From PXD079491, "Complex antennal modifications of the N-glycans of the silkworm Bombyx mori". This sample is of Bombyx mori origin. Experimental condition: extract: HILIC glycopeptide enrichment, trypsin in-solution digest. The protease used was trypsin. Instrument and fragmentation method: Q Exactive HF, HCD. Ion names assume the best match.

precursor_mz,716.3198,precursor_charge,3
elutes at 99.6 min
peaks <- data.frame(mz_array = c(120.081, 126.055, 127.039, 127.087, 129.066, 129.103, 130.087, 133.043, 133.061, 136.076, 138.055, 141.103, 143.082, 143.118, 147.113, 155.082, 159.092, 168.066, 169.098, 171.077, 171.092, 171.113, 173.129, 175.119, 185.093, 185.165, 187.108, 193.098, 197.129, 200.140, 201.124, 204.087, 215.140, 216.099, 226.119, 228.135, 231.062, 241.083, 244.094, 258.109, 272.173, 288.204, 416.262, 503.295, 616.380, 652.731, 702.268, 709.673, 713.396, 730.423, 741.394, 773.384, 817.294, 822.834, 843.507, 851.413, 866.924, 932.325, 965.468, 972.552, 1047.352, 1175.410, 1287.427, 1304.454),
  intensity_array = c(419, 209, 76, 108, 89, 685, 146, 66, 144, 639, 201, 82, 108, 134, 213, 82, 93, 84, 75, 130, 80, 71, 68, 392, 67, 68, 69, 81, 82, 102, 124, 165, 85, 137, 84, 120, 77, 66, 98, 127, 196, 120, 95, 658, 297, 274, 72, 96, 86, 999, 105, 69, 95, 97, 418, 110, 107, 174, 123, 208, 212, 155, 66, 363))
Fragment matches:
b3-NH3++ 171.077
int(IS-CO) 173.129
y1 175.119
int(IN-CO) 200.140
int(IS) 201.124
int(SQ) 216.099
b2-NH3 226.119
int(IN) 228.135
int(DD) 231.062
int(DQ) 244.094
int(QE) 258.109
y2 288.204
y3 416.262
y4 503.295
y5 616.380
b11++ 652.731
b6 702.268
y6-NH3 713.396
y6 730.423
b7 817.294
b14++ 822.834
y7 843.507
b8 932.325
y8 972.552
b9 1047.352
b10 1175.410
b11-NH3 1287.427
b11 1304.454
Candidate peptides:
#1 KNDNDDDDDQEINISQLR, probability 0.99
Mods: none | Chemical formula: C84H135N27O39 | Calculated mass: 2145.9410 Da | Mass error: -1.6 ppm | Share of listed intensity explained: 52% | Bonds covered: 12 of 17 | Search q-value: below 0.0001 | Species: Bombyx mori | Observed mass: 2145.938 Da